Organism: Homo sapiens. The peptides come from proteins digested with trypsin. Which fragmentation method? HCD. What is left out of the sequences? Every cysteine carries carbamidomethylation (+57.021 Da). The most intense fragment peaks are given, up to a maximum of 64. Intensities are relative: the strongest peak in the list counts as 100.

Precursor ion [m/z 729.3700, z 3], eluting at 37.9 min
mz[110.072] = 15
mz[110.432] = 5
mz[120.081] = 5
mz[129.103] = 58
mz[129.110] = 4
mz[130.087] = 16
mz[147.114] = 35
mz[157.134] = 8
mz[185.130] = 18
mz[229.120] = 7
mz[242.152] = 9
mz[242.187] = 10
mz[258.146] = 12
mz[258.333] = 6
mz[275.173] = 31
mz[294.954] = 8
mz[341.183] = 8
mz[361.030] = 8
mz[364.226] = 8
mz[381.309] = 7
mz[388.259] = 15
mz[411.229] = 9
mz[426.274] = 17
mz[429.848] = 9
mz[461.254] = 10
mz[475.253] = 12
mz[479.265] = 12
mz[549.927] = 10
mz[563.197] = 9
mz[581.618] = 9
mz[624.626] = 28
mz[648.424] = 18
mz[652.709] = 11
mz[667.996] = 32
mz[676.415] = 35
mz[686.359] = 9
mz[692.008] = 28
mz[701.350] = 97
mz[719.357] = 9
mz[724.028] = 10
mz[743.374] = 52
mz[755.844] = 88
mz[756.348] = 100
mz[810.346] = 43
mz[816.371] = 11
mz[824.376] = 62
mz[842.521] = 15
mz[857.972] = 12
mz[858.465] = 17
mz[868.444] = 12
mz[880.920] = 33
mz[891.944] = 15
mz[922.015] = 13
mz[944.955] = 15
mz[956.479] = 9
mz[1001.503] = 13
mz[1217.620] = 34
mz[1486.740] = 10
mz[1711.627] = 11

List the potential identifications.
LALQLHPDRNPDDPQ(+0.98)AQEK, probability 0.95

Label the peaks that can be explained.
{"147.11": "y1", "475.25": "y4", "701.35": "y6", "816.37": "y7", "755.84": "y13 2+", "824.38": "y14 2+", "880.92": "y15 2+", "944.96": "y16 2+", "1001.50": "y17 2+", "668.00": "y17 3+", "185.13": "b2", "426.27": "b4", "676.42": "b6", "743.37": "b13 2+", "891.94": "b16 2+", "129.10": "y1-H2O", "130.09": "y1-NH3", "258.15": "y2-H2O", "157.13": "a2", "648.42": "a6", "242.15": "internal LQ", "110.07": "imm. H", "756.35": "y13 2+ isotope"}